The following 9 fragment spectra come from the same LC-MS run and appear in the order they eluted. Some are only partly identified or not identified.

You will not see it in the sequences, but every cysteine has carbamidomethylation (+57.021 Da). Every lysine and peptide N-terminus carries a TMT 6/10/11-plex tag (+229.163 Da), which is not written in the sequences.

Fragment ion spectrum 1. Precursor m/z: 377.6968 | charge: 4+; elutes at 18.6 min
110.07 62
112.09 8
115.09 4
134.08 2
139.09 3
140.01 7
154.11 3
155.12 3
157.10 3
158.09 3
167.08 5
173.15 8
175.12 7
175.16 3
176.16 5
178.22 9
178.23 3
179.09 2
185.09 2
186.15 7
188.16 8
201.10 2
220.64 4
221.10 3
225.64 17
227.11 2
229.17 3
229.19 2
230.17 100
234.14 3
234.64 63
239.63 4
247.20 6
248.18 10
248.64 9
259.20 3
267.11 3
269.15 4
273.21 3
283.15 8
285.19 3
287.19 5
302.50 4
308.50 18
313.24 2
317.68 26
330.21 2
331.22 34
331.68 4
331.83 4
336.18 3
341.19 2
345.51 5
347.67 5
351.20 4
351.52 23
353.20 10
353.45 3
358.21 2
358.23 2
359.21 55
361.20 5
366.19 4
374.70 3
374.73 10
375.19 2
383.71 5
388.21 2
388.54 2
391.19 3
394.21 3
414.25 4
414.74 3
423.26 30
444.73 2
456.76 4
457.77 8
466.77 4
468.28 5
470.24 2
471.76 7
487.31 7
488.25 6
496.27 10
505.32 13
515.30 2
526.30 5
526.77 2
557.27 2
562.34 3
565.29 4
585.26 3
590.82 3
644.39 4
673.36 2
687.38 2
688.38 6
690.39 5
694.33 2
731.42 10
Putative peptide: EHS(+79.97)PSREK, probability 99%
Mass error: -1.1 ppm
Backbone bonds with an ion: 5 of 7
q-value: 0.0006
Protein's organism: Mus musculus
Precursor neutral mass: 1506.758 Da
Residues the ladder does not order: S5-R6, E7-K8
Identified fragments:
110.07,imm(H)
112.09,imm(R-NH3)
230.17,intact tag
239.63,b2-H2O^2+
248.64,b2^2+
283.15,b3-H3PO4^2+
331.68,b4-H3PO4^2+
341.19,internal PSR
353.20,prec-H3PO4^4+
353.45,prec-H3PO4^4+ iso1
359.21,b1
374.73,y4^2+
375.19,b5-H3PO4^2+
414.25,y5-H2O^2+
414.74,y5-NH3^2+
423.26,y5^2+
457.77,y6-H3PO4^2+
468.28,a2
470.24,internal PSRE
487.31,y2-H2O
496.27,b2
505.32,y2
526.30,y7-H3PO4^2+
565.29,b3-H3PO4
644.39,y3-NH3
731.42,y4-NH3

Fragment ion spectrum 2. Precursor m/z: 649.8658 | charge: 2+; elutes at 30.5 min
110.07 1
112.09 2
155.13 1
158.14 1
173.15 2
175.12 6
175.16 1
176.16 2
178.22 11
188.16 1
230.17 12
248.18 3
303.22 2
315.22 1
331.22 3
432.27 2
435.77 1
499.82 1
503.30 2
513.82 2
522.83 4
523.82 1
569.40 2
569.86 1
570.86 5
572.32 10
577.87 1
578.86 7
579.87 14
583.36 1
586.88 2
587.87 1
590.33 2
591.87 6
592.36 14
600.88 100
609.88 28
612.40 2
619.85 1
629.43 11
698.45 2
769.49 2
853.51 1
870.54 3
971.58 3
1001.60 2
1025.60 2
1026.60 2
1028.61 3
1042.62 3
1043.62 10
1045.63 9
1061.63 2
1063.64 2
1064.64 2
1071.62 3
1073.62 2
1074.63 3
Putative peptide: TTAS(+79.97)PKR, probability 99%
Mass error: +0.7 ppm
Backbone bonds with an ion: 5 of 6
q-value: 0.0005
Protein's organism: Mus musculus
Precursor neutral mass: 1297.717 Da
Residues the ladder does not order: P5-K6
Identified fragments:
112.09,imm(R-NH3)
175.12,y1
230.17,intact tag
303.22,a1
331.22,b1
432.27,b2
435.77,y6-H3PO4^2+
503.30,b3
513.82,b6-H3PO4^2+
572.32,b4-H3PO4
600.88,prec-H3PO4^2+
612.40,y3-NH3
629.43,y3
698.45,y4-H3PO4
769.49,y5-H3PO4
870.54,y6-H3PO4

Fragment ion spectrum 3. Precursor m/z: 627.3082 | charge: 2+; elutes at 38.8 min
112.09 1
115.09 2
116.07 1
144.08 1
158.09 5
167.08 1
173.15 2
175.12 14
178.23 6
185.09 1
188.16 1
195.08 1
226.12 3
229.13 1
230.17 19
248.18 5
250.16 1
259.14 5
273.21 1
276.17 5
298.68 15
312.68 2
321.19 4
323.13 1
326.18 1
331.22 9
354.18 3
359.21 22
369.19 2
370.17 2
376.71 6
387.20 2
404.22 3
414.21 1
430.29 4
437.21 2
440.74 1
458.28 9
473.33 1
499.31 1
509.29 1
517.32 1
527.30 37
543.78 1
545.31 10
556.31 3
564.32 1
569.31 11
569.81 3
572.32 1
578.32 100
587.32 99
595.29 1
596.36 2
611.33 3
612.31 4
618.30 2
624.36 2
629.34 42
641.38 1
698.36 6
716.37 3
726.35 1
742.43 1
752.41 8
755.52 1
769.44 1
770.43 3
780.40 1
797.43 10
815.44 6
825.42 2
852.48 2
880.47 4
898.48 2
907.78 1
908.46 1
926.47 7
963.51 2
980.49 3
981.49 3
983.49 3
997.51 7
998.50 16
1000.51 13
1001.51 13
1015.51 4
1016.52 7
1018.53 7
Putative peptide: EVS(+79.97)PQQTR, probability 99%
Mass error: +0.2 ppm
Backbone bonds with an ion: 6 of 7
Protein's organism: Mus musculus
Precursor neutral mass: 1252.602 Da
Residues the ladder does not order: P4-Q5
Identified fragments:
112.09,imm(R-NH3)
158.09,y1-NH3
175.12,y1
226.12,internal PQ
230.17,intact tag
259.14,y2-NH3
276.17,y2
331.22,a1
354.18,internal PQQ
359.21,b1
387.20,y3-NH3
404.22,y3
430.29,a2
458.28,b2
527.30,b3-H3PO4
578.32,prec-H3PO4^2+
611.33,y5-H2O
612.31,y5-NH3
618.30,prec-H2O^2+
624.36,b4-H3PO4
629.34,y5
698.36,y6-H3PO4
752.41,b5-H3PO4
797.43,y7-H3PO4
880.47,b6-H3PO4

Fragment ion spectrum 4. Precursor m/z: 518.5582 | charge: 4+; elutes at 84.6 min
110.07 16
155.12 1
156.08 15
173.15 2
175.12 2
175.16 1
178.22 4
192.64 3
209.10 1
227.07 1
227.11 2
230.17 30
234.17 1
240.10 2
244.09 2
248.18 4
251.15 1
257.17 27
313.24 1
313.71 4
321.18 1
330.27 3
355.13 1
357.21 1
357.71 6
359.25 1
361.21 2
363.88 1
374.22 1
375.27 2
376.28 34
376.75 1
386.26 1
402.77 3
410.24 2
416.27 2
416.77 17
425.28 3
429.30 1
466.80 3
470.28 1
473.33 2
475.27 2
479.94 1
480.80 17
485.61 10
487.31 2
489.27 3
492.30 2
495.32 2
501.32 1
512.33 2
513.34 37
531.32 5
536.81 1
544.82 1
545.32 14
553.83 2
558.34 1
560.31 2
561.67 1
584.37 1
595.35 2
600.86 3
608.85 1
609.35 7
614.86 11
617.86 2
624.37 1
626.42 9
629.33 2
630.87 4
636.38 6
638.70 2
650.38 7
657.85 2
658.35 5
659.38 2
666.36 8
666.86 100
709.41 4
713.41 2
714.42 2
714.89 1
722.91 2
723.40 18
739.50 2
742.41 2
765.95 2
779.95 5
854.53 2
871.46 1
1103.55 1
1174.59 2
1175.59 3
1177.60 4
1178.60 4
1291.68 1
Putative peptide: GSTKQEQDLLHK, probability 99%
Mass error: -0.2 ppm
Backbone bonds with an ion: 10 of 11
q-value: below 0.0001
Protein's organism: Mus musculus
Precursor neutral mass: 2070.204 Da
Residues the ladder does not order: G1-S2
Identified fragments:
110.07,imm(H)
230.17,intact tag
244.09,internal QD
251.15,internal LH
257.17,y2^2+
313.71,y3^2+
359.25,y1-NH3
374.22,b2
376.28,y1
416.77,b4^2+
475.27,b3
480.80,b5^2+
495.32,y2-H2O
513.34,y2
536.81,b6-NH3^2+
545.32,b6^2+
609.35,b7^2+
626.42,y3
657.85,b8-H2O^2+
658.35,b8-NH3^2+
666.86,b8^2+
714.89,b9-NH3^2+
723.40,b9^2+
739.50,y4
779.95,b10^2+
854.53,y5

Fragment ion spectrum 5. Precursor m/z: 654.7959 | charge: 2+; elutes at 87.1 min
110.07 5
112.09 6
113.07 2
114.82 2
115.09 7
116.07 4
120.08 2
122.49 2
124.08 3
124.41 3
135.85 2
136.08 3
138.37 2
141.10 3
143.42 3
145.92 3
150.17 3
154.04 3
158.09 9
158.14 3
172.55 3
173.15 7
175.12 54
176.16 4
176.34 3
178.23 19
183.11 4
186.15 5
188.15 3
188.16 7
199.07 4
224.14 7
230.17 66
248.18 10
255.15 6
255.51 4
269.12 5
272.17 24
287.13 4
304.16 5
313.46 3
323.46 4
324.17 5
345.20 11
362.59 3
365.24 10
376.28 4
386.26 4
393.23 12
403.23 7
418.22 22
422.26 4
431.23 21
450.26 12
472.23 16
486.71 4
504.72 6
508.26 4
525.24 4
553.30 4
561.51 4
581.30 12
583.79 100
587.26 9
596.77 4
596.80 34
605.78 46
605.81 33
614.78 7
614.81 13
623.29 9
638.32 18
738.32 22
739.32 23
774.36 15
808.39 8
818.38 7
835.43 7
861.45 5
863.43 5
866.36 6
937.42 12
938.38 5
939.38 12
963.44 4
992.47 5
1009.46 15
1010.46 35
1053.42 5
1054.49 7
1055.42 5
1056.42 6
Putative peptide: YGMGTS(+79.97)VER, probability 70%; or YGMGT(+79.97)SVER, probability 25%
Protein's organism: Mus musculus
Precursor neutral mass: 1307.577 Da
Identified fragments (best match):
112.09,imm(R-NH3)
136.08,imm(Y)
158.09,y1-NH3
175.12,y1
230.17,intact tag
287.13,y2-NH3
304.16,y2
365.24,a1
393.23,b1
403.23,y3
422.26,a2
450.26,b2
553.30,a3
581.30,b3
605.81,prec-H3PO4^2+
638.32,b4
808.39,b6-H3PO4
818.38,y8-H3PO4

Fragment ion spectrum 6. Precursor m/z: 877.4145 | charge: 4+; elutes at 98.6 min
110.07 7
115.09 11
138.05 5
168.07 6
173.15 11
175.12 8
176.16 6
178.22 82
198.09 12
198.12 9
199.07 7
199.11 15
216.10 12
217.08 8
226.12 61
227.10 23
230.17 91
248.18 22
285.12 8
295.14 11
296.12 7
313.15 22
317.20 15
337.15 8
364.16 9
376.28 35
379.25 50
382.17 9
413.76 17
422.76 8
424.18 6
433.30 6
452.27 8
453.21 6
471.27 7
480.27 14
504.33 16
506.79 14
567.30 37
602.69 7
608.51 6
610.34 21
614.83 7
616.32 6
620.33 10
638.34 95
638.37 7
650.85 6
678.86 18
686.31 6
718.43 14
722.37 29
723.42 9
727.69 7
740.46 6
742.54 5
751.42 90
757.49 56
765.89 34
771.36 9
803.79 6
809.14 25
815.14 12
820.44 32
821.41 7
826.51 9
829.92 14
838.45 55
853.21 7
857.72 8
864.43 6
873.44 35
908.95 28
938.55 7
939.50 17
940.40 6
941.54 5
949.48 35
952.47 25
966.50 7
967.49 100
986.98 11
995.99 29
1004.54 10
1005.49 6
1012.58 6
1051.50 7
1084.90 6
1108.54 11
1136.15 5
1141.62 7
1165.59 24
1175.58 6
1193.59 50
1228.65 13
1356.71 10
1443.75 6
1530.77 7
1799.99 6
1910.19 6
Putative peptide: SYSALSEPEPQSSASQSSGASEADS(+79.97)PRQK, probability 99%
Mass error: +1.1 ppm
Backbone bonds with an ion: 12 of 28
Protein's organism: Mus musculus
Precursor neutral mass: 3505.629 Da
Residues the ladder does not order: P8-E9, P10-S17, S18-S25, P26-R27
Identified fragments:
198.09,internal QS-H2O
198.12,internal PQ-CO
199.07,internal SE-H2O
199.11,internal EP-CO
216.10,internal QS
217.08,internal SE
226.12,internal PQ
227.10,internal EP
230.17,intact tag
295.14,internal PQS-H2O
313.15,internal PQS
317.20,b1
376.28,y1
379.25,y4^2+
413.76,y5-H3PO4^2+
452.27,a2
471.27,y6-H3PO4^2+
480.27,b2
504.33,y2
506.79,y7-H3PO4^2+
567.30,b3
610.34,a4
614.83,y9-H3PO4^2+
620.33,b4-H2O
638.34,b4
678.86,y11-H3PO4^2+
722.37,y12-H3PO4^2+
723.42,a5
740.46,y4-NH3
751.42,b5
757.49,y4
765.89,y13-H3PO4^2+
771.36,y12^2+
820.44,b6-H2O
826.51,y5-H3PO4
829.92,y14-H3PO4^2+
838.45,b6
873.44,y15-H3PO4^2+
908.95,y16-H3PO4^2+
939.50,a7
941.54,y6-H3PO4
949.48,b7-H2O
952.47,y17-H3PO4^2+
967.49,b7
995.99,y18-H3PO4^2+
1012.58,y7-H3PO4
1108.54,y20-H3PO4^2+
1141.62,y8-H3PO4
1165.59,a9
1175.58,b9-H2O
1193.59,b9
1228.65,y9-H3PO4
1356.71,y11-H3PO4
1443.75,y12-H3PO4
1530.77,y13-H3PO4

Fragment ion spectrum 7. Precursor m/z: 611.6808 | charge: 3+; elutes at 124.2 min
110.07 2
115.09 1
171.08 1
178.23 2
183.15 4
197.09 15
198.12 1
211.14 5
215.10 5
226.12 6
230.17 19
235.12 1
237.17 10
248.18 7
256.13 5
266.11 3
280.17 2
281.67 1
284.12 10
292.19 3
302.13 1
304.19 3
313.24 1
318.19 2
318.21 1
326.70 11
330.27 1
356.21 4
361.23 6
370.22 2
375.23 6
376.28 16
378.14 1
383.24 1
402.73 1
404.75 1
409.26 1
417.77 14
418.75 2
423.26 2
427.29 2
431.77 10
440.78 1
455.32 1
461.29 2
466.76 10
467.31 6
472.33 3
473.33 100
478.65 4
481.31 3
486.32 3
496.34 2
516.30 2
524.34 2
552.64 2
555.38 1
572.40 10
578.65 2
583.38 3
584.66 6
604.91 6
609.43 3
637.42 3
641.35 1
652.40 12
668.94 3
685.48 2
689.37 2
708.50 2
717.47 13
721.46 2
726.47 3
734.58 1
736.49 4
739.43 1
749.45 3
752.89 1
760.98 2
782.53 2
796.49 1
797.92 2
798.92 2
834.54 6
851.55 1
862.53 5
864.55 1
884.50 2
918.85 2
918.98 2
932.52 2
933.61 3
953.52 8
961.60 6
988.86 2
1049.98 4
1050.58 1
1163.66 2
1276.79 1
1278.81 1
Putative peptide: HAITPISVS(+79.97)LEK, probability 45%; or HAITPIS(+79.97)VSLEK, probability 40%; or none of these, probability 15%
Protein's organism: Mus musculus
Precursor neutral mass: 1832.021 Da
Identified fragments (best match):
110.07,imm(H)
230.17,intact tag
326.70,b4^2+
375.23,b5^2+
376.28,y1
431.77,b6^2+
652.40,b4
721.46,a5
749.45,b5
834.54,a6
862.53,b6

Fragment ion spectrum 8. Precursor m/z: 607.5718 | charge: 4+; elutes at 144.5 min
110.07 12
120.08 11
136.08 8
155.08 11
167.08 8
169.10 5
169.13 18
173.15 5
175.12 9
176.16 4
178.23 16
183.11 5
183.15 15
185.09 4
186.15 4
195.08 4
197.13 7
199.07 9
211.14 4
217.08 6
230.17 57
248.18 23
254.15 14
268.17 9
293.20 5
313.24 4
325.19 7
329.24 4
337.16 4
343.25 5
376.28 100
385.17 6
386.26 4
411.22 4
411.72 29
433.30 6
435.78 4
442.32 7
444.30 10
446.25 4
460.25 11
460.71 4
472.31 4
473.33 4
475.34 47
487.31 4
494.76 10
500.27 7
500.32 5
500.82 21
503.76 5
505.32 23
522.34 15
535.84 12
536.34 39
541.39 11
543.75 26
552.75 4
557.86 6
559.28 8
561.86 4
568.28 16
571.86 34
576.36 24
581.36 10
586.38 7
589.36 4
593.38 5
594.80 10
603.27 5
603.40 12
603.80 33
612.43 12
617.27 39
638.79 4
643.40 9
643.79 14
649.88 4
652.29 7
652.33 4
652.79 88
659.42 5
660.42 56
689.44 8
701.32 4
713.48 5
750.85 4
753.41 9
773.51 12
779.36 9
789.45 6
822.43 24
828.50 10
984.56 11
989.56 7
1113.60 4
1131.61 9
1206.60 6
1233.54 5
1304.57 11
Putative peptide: LTHGDS(+79.97)PSEAPVGPLGQVK, probability 99%
Mass error: -1.3 ppm
Backbone bonds with an ion: 16 of 18
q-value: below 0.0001
Protein's organism: Mus musculus
Precursor neutral mass: 2426.258 Da
Residues the ladder does not order: G4-D5, P7-S8
Identified fragments:
110.07,imm(H)
155.08,internal GP
167.08,internal PS-H2O
169.10,internal AP
169.13,internal PV-CO
183.15,internal PL-CO
185.09,internal PS
197.13,internal PV
199.07,internal SE-H2O
211.14,internal PL
217.08,internal SE
230.17,intact tag
254.15,internal PVG
268.17,internal APV
325.19,internal APVG
343.25,b1
376.28,y1
385.17,internal PSEA
411.72,b6-H3PO4^2+
435.78,y6^2+
444.30,b2
460.25,b7-H3PO4^2+
460.71,b6^2+
475.34,y2
503.76,b8-H3PO4^2+
505.32,y8-NH3^2+
543.75,b8-H2O^2+
552.75,b8^2+
568.28,b9-H3PO4^2+
581.36,b3
586.38,y3-NH3
589.36,y10-NH3^2+
603.40,y3
603.80,b10-H3PO4^2+
617.27,b9^2+
643.40,y4-NH3
643.79,b10-H2O^2+
652.33,b11-H3PO4^2+
652.79,b10^2+
660.42,y4
701.32,b11^2+
750.85,b12^2+
753.41,b5
773.51,y5
779.36,b13^2+
822.43,b6-H3PO4
1206.60,b10-H3PO4
1233.54,b9
1304.57,b10

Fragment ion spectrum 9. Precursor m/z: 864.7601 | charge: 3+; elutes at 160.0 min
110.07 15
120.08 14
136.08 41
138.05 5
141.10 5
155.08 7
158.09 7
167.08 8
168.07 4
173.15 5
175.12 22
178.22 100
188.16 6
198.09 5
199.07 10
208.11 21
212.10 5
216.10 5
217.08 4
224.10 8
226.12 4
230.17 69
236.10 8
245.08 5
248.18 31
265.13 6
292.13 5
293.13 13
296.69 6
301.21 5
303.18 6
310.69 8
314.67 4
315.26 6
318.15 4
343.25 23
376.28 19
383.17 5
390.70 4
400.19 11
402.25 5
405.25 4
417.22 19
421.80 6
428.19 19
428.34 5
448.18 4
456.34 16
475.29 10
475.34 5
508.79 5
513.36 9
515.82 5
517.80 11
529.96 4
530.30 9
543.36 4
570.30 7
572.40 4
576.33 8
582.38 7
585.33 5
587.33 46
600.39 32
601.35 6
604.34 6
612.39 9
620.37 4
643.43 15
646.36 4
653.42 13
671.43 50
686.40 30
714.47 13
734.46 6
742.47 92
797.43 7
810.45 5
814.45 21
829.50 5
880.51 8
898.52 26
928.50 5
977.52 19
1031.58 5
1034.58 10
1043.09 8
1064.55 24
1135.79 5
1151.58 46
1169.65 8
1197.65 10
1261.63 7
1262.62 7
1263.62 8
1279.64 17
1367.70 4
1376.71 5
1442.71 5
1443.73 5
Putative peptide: LLGSAASS(+79.97)PGYQSSYQVGINQR, probability 98%
Mass error: +0.0 ppm
Backbone bonds with an ion: 19 of 21
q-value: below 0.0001
Protein's organism: Mus musculus
Precursor neutral mass: 2591.258 Da
Residues the ladder does not order: S8-G10
Identified fragments:
136.08,imm(Y)
155.08,internal PG
158.09,y1-NH3
175.12,y1
198.09,internal QS-H2O
216.10,internal QS
230.17,intact tag
292.13,internal YQ
303.18,y2
315.26,a1
318.15,internal PGY
343.25,b1
400.19,y3-NH3
417.22,y3
428.34,a2
456.34,b2
513.36,b3
530.30,y4
570.30,y5-NH3
572.40,a4
582.38,b4-H2O
587.33,y5
600.39,b4
643.43,a5
653.42,b5-H2O
671.43,b5
686.40,y6
714.47,a6
742.47,b6
797.43,y7-NH3
814.45,y7
829.50,b7
898.52,b8-H3PO4
977.52,y8
1064.55,y9
1151.58,y10
1261.63,y11-H2O
1262.62,y11-NH3
1263.62,y11-NH3 iso1
1279.64,y11
1442.71,y12

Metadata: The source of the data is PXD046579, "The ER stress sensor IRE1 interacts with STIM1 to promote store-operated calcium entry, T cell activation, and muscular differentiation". The biological material was derived from Mus musculus. The protein sample was treated with trypsin for digestion. Tandem mass spectra were obtained on Orbitrap Fusion Lumos by means of HCD fragmentation.